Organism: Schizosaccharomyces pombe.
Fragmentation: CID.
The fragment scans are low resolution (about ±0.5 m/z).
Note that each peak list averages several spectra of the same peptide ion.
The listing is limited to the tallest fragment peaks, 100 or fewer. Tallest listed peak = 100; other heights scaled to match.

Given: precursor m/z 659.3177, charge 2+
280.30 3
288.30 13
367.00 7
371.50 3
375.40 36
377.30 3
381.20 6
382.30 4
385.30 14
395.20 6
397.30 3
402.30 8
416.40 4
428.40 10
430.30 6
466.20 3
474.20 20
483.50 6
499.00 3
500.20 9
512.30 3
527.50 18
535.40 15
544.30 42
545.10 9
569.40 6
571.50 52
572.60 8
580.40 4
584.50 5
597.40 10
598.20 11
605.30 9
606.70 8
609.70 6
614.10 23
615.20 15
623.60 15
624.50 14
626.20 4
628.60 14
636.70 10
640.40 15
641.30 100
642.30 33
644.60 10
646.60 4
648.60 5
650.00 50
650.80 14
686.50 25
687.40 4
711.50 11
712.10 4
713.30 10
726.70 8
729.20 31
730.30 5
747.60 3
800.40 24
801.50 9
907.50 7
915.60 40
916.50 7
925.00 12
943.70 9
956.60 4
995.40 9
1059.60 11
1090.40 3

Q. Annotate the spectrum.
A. 288.30: y2 +LR; 375.40: y3 +S; 571.50: y5 +PV; 686.50: y6 +D; 800.40: y7 +N; 915.60: y8 +D; 544.30: y10^2 +TA; 385.30: b4-H2O; 650.00: prec-H2O^2; 572.60: y5 13C; 687.40: y6 13C; 801.50: y7 13C; 916.50: y8 13C

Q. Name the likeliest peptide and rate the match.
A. ETTADNDPVSLR (prob. 99%)

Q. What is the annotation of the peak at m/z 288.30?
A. You are looking at y2 at m/z 288.30, which corresponds to the last 2 residues (LR), charge 1+.